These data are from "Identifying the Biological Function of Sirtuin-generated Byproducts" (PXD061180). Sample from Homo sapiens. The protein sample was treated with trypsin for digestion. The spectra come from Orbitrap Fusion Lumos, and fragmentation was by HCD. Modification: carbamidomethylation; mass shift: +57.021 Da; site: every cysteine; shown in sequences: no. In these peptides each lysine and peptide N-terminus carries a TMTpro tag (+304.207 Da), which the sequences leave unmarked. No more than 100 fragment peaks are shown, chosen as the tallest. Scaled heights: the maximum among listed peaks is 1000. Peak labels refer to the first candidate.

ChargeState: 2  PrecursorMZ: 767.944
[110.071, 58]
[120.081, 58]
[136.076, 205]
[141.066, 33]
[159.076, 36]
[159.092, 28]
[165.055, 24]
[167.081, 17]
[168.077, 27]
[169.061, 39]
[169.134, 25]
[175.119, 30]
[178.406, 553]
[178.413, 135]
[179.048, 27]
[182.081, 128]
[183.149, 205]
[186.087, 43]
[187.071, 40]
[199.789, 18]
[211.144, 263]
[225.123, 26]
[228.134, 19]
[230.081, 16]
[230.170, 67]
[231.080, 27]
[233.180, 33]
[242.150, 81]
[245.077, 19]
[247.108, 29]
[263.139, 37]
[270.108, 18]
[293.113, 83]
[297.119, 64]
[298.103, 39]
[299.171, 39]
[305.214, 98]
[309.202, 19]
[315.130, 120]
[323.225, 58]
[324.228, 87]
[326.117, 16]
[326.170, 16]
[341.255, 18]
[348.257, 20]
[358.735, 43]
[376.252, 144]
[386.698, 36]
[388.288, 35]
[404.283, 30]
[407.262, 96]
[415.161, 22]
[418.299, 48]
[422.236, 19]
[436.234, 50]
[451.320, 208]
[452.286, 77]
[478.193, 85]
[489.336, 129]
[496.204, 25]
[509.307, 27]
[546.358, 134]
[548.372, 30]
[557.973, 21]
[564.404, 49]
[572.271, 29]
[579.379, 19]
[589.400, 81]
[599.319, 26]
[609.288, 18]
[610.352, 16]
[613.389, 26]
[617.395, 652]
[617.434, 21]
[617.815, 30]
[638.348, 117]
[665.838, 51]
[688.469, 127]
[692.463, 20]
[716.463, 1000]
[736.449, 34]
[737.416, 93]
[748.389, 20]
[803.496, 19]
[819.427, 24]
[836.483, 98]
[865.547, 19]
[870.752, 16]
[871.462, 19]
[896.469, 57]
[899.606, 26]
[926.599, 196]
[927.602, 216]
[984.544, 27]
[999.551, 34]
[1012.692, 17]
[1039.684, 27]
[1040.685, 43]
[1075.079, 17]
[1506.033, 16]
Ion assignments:
182.081 → y1
496.204 → y4
609.288 → y5
819.427 → y7
376.252 → b1
489.336 → b2
546.358 → b3
617.395 → b4
716.463 → b5
926.599 → b7
1039.684 → b8
293.113 → y2-H2O
478.193 → y4-H2O
348.257 → a1
589.400 → a4
688.469 → a5
228.134 → internal GAV
242.150 → internal IGA
297.119 → internal QGE-H2O
299.171 → internal IQG
315.130 → internal QGE
324.228 → internal PLI
452.286 → internal PLIQ
509.307 → internal PLIQG
638.348 → internal PLIQGE
136.076 → Imm-Y
305.214 → cleaved tag
927.602 → b7 iso1
Possible identities:
1. AIGAVPLIQGEY, probability 0.99
Modified residues: only the fixed ones
Chemical formula: C65[13C]7H116N14[15N]2O20
Explained intensity: 53%
Bond coverage: 8 of 11
Protein match: Cathepsin D (CTSD, P07339)
Species: Homo sapiens
Specificity: one end was not made by the enzyme